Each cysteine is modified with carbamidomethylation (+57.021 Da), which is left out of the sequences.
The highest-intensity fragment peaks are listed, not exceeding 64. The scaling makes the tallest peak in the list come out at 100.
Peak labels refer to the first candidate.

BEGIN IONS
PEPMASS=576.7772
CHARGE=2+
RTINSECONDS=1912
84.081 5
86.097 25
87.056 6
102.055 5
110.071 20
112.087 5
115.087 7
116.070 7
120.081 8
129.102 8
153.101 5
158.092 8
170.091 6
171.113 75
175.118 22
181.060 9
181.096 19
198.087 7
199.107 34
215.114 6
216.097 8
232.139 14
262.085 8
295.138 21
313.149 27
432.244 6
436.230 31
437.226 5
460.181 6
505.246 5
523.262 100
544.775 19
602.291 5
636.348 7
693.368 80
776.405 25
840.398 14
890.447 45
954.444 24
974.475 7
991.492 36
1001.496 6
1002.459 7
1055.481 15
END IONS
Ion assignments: 175.118 is y1+ +R; 232.139 is y2+ +G; 436.230 is y4+ +GF; 523.262 is y5+ +S; 636.348 is y6+ +I; 693.368 is y7+ +G; 840.398 is y8+ +M[+15.9949]; 954.444 is y9+ +N; 1055.481 is y10+ +T; 199.107 is b2+ +PT; 313.149 is b3+ +N; 460.181 is b4+ +M[+15.9949]; 158.092 is y1-NH3+; 215.114 is y2-NH3+; 505.246 is y5-H2O+; 776.405 is y8-CH4SO+; 890.447 is y9-CH4SO+; 991.492 is y10-CH4SO+; 181.096 is b2-H2O+; 295.138 is b3-H2O+; 171.113 is a2+; 544.775 is p-CH4SO++; 198.087 is int(TN-H2O); 216.097 is int(TN); 262.085 is int(NM[+15.9949]); 86.097 is immonium L/I; 87.056 is immonium N; 112.087 is immonium R-NH3; 120.081 is immonium F
Candidates, best first:
#1 PTNM[+15.9949]GISGFGR [99%]
Chemical formula: C48H77N15O16S
Intensity explained: 87%
Bond coverage: 9 of 10
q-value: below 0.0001
Protein: Glyceraldehyde-3-phosphate dehydrogenase (PANT1444_LOCUS10261, A0A7S0ELY2)
Organism: Phaeocystis antarctica
Neutral mass: 1151.540 Da
Order not fixed by the main ion series: G8-F9

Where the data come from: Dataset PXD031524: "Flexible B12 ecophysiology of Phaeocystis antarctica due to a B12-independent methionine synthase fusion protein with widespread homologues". Sample species: Phaeocystis antarctica. Proteolysis was carried out with trypsin. Note that the instrument was Q Exactive.